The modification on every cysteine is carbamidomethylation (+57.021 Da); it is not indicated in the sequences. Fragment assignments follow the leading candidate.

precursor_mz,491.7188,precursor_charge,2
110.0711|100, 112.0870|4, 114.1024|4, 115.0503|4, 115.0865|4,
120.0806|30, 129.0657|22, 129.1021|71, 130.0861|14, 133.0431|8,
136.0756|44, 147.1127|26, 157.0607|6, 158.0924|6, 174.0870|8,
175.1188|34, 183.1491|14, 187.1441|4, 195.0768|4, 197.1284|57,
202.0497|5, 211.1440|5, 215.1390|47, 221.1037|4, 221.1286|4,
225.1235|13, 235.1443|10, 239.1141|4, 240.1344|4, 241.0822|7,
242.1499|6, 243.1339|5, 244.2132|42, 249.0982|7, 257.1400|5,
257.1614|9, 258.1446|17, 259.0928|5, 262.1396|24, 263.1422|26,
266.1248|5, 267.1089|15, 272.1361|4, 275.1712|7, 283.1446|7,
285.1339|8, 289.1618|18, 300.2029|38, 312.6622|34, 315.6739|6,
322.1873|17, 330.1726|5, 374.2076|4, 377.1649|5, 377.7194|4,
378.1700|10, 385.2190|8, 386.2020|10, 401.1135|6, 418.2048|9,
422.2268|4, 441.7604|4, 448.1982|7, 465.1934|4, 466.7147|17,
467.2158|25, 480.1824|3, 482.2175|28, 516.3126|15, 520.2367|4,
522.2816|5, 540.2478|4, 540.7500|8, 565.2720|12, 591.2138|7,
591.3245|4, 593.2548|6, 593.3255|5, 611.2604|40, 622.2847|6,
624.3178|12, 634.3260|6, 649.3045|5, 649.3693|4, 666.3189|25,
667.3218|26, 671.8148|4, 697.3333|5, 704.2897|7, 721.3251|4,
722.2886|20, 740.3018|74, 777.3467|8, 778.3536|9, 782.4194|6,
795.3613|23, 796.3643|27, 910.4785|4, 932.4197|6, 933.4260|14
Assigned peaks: 112.0870 R-NH3 immonium, 120.0806 F immonium, 133.0431 C(cam) immonium, 158.0924 y1-NH3, 175.1188 y1, 215.1390 a2, 225.1235 b2-H2O, 243.1339 b2, 322.1873 y2, 465.1934 y3-NH3, 482.2175 y3, 593.2548 y4-H2O, 611.2604 y4, 722.2886 y5-H2O, 740.3018 y5
Best hit: EIEECFR
Confidence in the match: very strong
Monoisotopic mass: 981.4226 Da
Intensity explained: 23%
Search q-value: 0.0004

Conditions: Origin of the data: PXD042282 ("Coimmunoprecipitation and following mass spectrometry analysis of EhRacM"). This one is from Entamoeba histolytica HM-1:IMSS. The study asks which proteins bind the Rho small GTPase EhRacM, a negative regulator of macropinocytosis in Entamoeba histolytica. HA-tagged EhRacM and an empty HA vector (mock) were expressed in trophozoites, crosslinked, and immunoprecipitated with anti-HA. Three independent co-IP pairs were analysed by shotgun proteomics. Cleaved with trypsin. Instrument used: Orbitrap Fusion Lumos.